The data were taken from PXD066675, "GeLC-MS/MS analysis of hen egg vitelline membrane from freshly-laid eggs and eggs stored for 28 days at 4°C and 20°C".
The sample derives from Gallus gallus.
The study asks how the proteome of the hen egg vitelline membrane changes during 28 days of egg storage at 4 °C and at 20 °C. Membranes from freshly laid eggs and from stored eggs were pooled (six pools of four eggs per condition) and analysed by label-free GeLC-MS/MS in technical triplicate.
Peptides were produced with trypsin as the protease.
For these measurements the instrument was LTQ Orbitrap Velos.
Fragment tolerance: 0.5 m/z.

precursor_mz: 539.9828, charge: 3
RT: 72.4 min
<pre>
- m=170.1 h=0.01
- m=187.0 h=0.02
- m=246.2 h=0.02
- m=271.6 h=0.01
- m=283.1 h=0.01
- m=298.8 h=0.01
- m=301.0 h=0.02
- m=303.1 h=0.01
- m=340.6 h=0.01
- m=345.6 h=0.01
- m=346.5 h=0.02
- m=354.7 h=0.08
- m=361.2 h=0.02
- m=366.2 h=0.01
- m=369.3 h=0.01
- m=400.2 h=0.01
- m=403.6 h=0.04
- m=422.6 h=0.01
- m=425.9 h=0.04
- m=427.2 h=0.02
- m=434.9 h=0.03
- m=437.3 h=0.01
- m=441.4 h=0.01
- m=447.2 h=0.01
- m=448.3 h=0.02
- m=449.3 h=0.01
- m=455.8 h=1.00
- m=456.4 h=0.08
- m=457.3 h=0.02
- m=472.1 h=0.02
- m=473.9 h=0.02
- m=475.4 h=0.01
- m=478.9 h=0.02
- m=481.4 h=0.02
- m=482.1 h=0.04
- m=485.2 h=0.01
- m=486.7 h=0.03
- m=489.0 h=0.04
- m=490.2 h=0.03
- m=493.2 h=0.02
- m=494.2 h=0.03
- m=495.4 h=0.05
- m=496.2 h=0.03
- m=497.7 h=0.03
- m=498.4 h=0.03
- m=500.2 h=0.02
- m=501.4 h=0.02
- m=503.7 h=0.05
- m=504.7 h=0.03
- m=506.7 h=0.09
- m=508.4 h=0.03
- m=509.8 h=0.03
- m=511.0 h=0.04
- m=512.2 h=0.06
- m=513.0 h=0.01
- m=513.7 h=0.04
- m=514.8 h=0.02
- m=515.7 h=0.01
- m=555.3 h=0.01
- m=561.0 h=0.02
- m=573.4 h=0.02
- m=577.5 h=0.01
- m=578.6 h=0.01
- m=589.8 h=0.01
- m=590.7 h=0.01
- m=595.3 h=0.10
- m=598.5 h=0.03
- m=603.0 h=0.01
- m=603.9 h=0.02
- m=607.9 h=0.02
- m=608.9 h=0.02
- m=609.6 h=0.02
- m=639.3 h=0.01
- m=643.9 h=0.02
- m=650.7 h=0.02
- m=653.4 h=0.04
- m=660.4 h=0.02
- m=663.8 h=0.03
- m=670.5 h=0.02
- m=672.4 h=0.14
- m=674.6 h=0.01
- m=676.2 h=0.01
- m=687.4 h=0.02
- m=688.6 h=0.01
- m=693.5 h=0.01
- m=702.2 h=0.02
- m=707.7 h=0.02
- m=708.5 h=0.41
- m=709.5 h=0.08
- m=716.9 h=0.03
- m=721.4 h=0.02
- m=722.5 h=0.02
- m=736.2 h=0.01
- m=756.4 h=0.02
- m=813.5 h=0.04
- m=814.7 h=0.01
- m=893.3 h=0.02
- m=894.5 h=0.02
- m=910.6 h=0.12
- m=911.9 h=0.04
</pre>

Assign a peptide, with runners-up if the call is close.
SHGVTIIPPLQNTLK
Assignment confidence: 0.99

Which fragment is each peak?
813.5 (y7), 910.6 (y8), 455.8 (y8++), 595.3 (b6), 708.5 (b7), 354.7 (b7++), 508.4 (b10++), 709.5 (b7 M+1), 814.7 (y7 M+1)

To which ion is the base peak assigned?
That's y8++ at m/z 455.8, in other words the last 8 residues (PPLQNTLK), charge 2+.

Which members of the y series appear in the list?
y7 and y8.